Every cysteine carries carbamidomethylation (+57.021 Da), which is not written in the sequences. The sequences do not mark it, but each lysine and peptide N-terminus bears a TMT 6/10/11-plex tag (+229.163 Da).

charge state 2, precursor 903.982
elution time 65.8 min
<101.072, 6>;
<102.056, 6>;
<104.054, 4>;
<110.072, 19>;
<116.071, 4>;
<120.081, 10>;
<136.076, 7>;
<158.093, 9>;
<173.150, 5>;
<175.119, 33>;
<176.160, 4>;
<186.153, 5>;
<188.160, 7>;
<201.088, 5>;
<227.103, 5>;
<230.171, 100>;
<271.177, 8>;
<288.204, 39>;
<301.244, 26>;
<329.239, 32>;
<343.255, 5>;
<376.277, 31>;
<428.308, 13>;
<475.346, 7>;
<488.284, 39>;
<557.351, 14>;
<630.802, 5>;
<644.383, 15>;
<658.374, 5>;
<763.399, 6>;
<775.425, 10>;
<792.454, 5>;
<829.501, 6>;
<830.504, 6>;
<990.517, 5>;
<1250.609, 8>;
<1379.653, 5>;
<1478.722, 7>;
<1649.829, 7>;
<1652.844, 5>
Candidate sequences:
1) VVESMQSTLDAEIR (99%)
PTMs: only the fixed ones; Chemical formula: C73[13C]4H132N19[15N]O27S; Bond coverage: 9 of 13; Measured neutral mass: 1805.949 Da; Residues the ladder does not order: Q6-S7, T8-D10, A11-E12
Fragment ions: 101.072 = imm. Q, 102.056 = imm. E, 104.054 = imm. M, 158.093 = y1-NH3+, 175.119 = y1+, 201.088 = internal AE, 230.171 = cleaved tag, 271.177 = y2-NH3+, 288.204 = y2+, 301.244 = a1+, 329.239 = b1+, 428.308 = b2+, 488.284 = y4+, 557.351 = b3+, 644.383 = b4+, 775.425 = b5+, 990.517 = b7+, 1250.609 = y11+, 1379.653 = y12+, 1478.722 = y13+

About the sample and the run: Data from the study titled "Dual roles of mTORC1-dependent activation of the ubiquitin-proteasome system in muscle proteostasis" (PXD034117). The sample was obtained from Mus musculus. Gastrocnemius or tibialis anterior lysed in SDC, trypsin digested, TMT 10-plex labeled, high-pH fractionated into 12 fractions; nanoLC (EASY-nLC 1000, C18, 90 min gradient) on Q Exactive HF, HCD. Sample details: material: skeletal muscle. For digestion, trypsin was used. These spectra were measured on Q Exactive HF.